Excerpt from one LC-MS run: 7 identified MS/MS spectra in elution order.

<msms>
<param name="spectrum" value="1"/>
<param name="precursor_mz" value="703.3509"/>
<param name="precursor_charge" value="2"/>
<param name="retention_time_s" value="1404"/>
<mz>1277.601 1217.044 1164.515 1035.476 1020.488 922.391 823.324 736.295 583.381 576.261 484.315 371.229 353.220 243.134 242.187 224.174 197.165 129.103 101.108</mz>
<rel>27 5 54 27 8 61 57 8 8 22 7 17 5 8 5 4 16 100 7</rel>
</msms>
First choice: KLEIVSC(+57.02)PSC(+57.02)GR
Reliability: high
Modifications: carbamidomethylation on C7 and carbamidomethylation on C10; Backbone bonds with an ion: 7 of 11; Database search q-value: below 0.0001; Residues the ladder does not order: P8-R12
Peak annotations: 101.108 a1+; 224.174 b2-H2O+; 242.187 b2+; 243.134 int. LE; 353.220 b3-H2O+; 371.229 b3+; 484.315 b4+; 576.261 y5+; 583.381 b5+; 736.295 y6+; 823.324 y7+; 922.391 y8+; 1035.476 y9+; 1164.515 y10+; 1277.601 y11+

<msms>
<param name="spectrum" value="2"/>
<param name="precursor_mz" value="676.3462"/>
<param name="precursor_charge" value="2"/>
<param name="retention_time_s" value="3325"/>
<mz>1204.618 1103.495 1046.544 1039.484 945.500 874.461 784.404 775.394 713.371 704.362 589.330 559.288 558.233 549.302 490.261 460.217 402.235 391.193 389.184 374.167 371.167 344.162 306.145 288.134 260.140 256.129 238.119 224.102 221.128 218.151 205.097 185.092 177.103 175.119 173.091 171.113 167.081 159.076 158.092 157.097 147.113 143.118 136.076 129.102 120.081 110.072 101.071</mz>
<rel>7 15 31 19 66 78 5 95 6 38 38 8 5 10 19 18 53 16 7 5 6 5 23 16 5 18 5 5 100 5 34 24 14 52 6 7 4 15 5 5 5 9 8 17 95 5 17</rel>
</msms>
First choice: FGTTAVADVVTDR
Reliability: high
Modifications: none; Backbone bonds with an ion: 11 of 12; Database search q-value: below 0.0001; Residues the ladder does not order: T11-D12
Peak annotations: 120.081 F immonium; 143.118 int. AV-CO; 158.092 y1-NH3+; 159.076 int. GT; 171.113 int. AV; 173.091 int. TA; 175.119 y1+; 177.103 a2+; 205.097 b2+; 288.134 b3-H2O+; 306.145 b3+; 374.167 y3-NH3+; 389.184 b4-H2O+; 391.193 y3+; 460.217 b5-H2O+; 490.261 y4+; 559.288 b6-H2O+; 589.330 y5+; 704.362 y6+; 775.394 y7+; 874.461 y8+; 945.500 y9+; 1046.544 y10+; 1204.618 y12+

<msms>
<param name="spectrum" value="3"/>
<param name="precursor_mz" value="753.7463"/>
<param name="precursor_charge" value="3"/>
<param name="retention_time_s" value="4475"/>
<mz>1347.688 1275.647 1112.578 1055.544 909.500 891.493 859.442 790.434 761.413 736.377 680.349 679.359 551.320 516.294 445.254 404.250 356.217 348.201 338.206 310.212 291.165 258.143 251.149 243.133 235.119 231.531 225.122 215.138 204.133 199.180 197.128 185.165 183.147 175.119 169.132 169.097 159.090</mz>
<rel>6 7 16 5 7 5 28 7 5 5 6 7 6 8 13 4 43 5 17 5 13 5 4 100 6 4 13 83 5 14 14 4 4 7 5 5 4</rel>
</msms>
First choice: ELIIPPHLAYGPVGGGHFLSGK
Reliability: fairly high
Modifications: none; Backbone bonds with an ion: 9 of 21; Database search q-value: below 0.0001; Residues the ladder does not order: E1-L2, I4-A9, G11-V13, G14-H17, G21-K22
Peak annotations: 169.132 int. PV-CO; 197.128 int. PV; 204.133 y2+; 215.138 a2+; 225.122 b2-H2O+; 235.119 int. PH; 243.133 b2+; 251.149 int. HL; 258.143 int. LSG; 291.165 y3+; 338.206 b3-H2O+; 348.201 int. PHL; 356.217 b3+; 404.250 y4+; 445.254 int. IPPH; 516.294 int. PPHLA; 551.320 y5+; 679.359 int. PPHLAY; 859.442 y9+; 1112.578 y12+; 1275.647 y13+

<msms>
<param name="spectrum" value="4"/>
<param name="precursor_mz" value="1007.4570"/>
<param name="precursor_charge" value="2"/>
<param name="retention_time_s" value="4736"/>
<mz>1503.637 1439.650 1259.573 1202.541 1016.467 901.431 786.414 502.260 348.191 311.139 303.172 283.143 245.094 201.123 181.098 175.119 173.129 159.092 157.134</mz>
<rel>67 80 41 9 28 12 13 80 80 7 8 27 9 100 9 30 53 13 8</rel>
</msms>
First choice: TVFYPM(+15.99)GWDDNGLPTER
Reliability: high
Modifications: oxidation on M6; Backbone bonds with an ion: 10 of 16; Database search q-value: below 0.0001; Residues the ladder does not order: T1-V2, P5-M6, N11-L13, P14-E16
Peak annotations: 159.092 W immonium; 173.129 a2+; 175.119 y1+; 201.123 b2+; 245.094 int. PM(+15.99); 283.143 int. FY-CO; 311.139 int. FY; 348.191 b3+; 502.260 y4+; 786.414 y7+; 901.431 y8+; 1016.467 y9+; 1202.541 y10+; 1259.573 y11+; 1439.650 y13-CH4SO+; 1503.637 y13+

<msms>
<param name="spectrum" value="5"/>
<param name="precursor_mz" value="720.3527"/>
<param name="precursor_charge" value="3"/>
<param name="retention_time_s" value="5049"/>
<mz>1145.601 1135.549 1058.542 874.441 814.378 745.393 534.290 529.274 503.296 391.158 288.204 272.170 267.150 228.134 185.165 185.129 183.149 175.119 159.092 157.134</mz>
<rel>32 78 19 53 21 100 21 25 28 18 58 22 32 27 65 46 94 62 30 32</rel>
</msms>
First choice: ALNEWAEPIGGFEGNAQSLR
Reliability: fairly high
Modifications: none; Backbone bonds with an ion: 8 of 19; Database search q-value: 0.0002; Residues the ladder does not order: A1-L2, N3-E7, P8-I9, G10-F12, G14-A16, Q17-S18
Peak annotations: 157.134 a2+; 159.092 W immonium; 175.119 y1+; 185.129 b2+; 228.134 int. LN; 288.204 y2+; 503.296 y4+; 745.393 y7+; 814.378 b7+; 874.441 y8+; 1135.549 y11+

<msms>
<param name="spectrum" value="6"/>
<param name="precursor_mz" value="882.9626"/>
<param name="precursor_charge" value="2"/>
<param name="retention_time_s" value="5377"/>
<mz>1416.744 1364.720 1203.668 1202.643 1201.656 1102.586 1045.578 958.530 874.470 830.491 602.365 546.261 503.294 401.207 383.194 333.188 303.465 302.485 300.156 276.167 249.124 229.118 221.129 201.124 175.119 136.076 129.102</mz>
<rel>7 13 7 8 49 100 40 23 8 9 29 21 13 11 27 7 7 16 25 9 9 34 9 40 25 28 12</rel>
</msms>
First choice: DIATYVGSGAIDVGITGR
Reliability: fairly high
Lower-ranked matches: DIATYVGSGALDVGITGR, very low
The sequence fits with Ile and with Leu.
Modifications: none; Backbone bonds with an ion: 10 of 17; Residues the ladder does not order: D1-I2, G7-S8, G9-D12, G14-I15, T16-G17
Peak annotations (top candidate): 136.076 Y immonium; 175.119 y1+; 201.124 a2+; 229.118 b2+; 300.156 b3+; 333.188 y3+; 383.194 b4-H2O+; 401.207 b4+; 503.294 y5+; 546.261 b5-H2O+; 602.365 y6+; 958.530 y10+; 1102.586 y12+; 1201.656 y13+; 1364.720 y14+

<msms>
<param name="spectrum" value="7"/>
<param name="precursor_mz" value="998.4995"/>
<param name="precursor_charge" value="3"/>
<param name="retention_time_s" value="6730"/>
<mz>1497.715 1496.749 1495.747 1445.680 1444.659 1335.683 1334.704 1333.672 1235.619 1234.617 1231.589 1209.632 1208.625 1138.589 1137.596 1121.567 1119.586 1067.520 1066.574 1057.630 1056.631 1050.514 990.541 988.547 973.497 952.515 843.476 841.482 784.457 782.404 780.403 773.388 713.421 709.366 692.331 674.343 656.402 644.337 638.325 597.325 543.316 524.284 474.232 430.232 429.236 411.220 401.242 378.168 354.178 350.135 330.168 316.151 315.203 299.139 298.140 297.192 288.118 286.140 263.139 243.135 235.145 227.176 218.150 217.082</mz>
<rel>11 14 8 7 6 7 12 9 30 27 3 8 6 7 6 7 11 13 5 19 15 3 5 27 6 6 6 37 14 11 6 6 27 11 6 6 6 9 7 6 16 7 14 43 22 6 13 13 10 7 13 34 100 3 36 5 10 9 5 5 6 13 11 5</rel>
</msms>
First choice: VSELPAGQGLNAASGEYVDM(+15.99)FGAGIIDPAK
Reliability: fairly high
Modifications: oxidation on M20; Backbone bonds with an ion: 16 of 29; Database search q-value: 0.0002; Residues the ladder does not order: V1-E3, P5-A6, G7-Q8, G9-L10, N11-A12, S14-M20, A29-K30
Peak annotations: 217.082 int. SE; 218.150 y2+; 227.176 int. II; 235.145 int. YV-CO; 243.135 int. EL; 263.139 int. YV; 297.192 y3-H2O+; 298.140 b3-H2O+; 315.203 y3+; 316.151 b3+; 330.168 int. SEL; 350.135 int. GEY; 354.178 int. PAGQ; 378.168 int. YVD; 401.242 a4+; 411.220 b4-H2O+; 429.236 b4+; 430.232 y4+; 524.284 int. PAGQGL; 543.316 y5+; 597.325 b6+; 656.402 y6+; 713.421 y7+; 782.404 b8+; 784.457 y8+; 841.482 y9+; 952.515 b10+; 988.547 y10+; 1119.586 b12-H2O+; 1137.596 b12+; 1208.625 b13+; 1209.632 b13+ iso1

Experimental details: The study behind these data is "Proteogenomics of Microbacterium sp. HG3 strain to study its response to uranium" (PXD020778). Organism of origin: Microbacterium sp. Conditions of this sample: strain: HG3. Peptides were produced with trypsin as the protease. Measurements were performed with Q Exactive HF as the instrument.